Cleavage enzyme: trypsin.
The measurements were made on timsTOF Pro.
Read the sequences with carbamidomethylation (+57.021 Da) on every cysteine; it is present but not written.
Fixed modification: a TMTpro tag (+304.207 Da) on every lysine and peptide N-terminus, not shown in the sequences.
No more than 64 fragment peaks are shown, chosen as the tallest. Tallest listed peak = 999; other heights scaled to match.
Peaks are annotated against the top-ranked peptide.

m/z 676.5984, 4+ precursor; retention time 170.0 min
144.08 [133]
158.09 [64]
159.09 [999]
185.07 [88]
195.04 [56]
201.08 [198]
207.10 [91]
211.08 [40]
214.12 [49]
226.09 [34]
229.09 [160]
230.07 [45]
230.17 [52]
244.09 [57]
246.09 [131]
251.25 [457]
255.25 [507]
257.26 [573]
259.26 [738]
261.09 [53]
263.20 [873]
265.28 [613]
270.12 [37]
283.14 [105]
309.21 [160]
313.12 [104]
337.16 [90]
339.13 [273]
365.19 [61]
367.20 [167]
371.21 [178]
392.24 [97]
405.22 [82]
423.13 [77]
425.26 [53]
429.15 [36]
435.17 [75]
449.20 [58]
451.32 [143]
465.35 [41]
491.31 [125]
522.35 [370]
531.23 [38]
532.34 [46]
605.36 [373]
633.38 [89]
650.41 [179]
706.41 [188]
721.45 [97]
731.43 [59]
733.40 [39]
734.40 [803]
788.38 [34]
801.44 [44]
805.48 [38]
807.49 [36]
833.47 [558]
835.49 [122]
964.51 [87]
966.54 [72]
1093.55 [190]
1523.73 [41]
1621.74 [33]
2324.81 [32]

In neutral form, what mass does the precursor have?
By the relation M = (m/z − 1.00728) × 4, M is 2702.364 Da.

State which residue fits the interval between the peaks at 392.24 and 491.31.
The peaks are 99.07 apart, matching valine (V) with residue mass 99.07.

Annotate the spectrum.
y1 +K (451.32) | y2 +A (522.35) | y3 +Q (650.41) | y4 +A (721.45) | y5 +N (835.49) | y6 +M (966.54) | b1 +S (392.24) | b2 +V (491.31) | b3 +N (605.36) | b4 +E (734.40) | b5 +V (833.47) | b6 +M (964.51) | b7 +E (1093.55) | y3-NH3 (633.38) | b11-NH3 (1621.74) | a4 (706.41) | imm. W (159.09)

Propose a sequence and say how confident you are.
SVNEVMEWMNNVMNAQAK
Confidence in the match: very strong
Runners-up: none

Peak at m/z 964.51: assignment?
For m/z 964.51, the assignment is b6: the first 6 residues (SVNEVM), charge 1+.

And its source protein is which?
Heat shock protein 105 kDa (HSPH1, Q60446), residues 755 to 772; number of other genes with the same peptide: 1.

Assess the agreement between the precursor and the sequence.
That is an error of +6.3 ppm, since the calculated m/z is 676.5942.